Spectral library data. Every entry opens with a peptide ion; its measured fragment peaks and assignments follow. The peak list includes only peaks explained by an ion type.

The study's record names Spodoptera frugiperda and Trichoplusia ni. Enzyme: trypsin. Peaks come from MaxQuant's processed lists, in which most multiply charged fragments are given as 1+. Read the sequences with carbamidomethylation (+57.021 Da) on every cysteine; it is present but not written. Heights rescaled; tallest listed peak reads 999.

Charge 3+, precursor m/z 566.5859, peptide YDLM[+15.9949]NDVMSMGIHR
110.07 256 immonium H
136.08 999 immonium Y
175.12 398 y1
251.10 133 a2
279.10 154 b2
295.15 71 y2-NH3
312.18 152 y2
329.14 54 int(NDV)
377.11 124 int(M[+15.9949]ND)
392.18 66 b3
482.28 423 y4
490.20 93 int(DLM[+15.9949]N)
539.22 58 b4
613.32 243 y5
700.36 567 y6
704.29 59 b6-CH4SO
768.28 122 b6
831.39 378 y7
930.46 105 y8
1045.49 45 y9
1159.53 76 y10
Assignment confidence: high

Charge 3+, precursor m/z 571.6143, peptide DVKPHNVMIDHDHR
110.07 404 immonium H
158.09 27 y1-NH3
175.12 286 y1
186.12 49 int(NV-CO)
187.11 371 a2
207.12 71 int(PH-CO)
214.12 30 int(NV)
215.10 42 b2
226.15 39 int(KP)
235.12 407 int(PH)
252.11 82 int(HN)
253.09 80 int(DH)
294.17 49 y2-H2O
295.15 27 y2-NH3
312.18 999 y2
349.16 102 int(PHN)
351.18 38 int(HNV)
368.12 33 int(DHD)
427.20 53 y3
448.23 79 int(PHNV)
482.21 26 int(HNVM)
546.25 28 y4-H2O
564.26 361 y4
577.31 99 b5
579.27 50 int(PHNVM)
679.29 168 y5
691.35 266 b6
762.43 104 a7
790.42 82 b7
792.37 135 y6
923.41 200 y7
1022.48 93 y8
1119.50 36 y9-NH3
1136.53 202 y9
1255.57 53 y10-H2O
1273.58 157 y10
1352.63 49 y11-H2O
1370.64 149 y11
1480.72 28 y12-H2O
Assignment confidence: high

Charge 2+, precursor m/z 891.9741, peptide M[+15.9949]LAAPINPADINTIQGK
129.10 101 y1-H2O
130.09 47 y1-NH3
141.10 47 int(AP-CO)
147.11 106 y1
169.10 47 int(AP)
183.15 190 int(PI-CO)
197.13 118 b2-CH4SO
204.13 99 y2
211.14 123 int(PI)
233.13 359 a2
240.13 124 int(AAP)
261.13 999 b2
268.17 182 b3-CH4SO
284.12 58 int(PAD)
304.17 78 a3
314.15 40 b3-H2O
314.18 44 y3-H2O
315.17 95 y3-NH3
325.19 273 int(PIN)
332.16 995 b3
339.20 181 b4-CH4SO
396.23 41 int(APIN)
397.21 52 int(PADI)
398.17 55 int(NPAD)
403.20 193 b4
445.28 59 y4
511.25 85 int(PADIN)
546.33 63 y5
608.30 88 int(PINPAD)
660.37 165 y6
773.45 144 y7
888.49 83 y8
1056.57 504 y10
1106.55 45 b11-NH3
1170.61 173 y11
1380.75 403 y13
1451.80 50 y14
Assignment confidence: high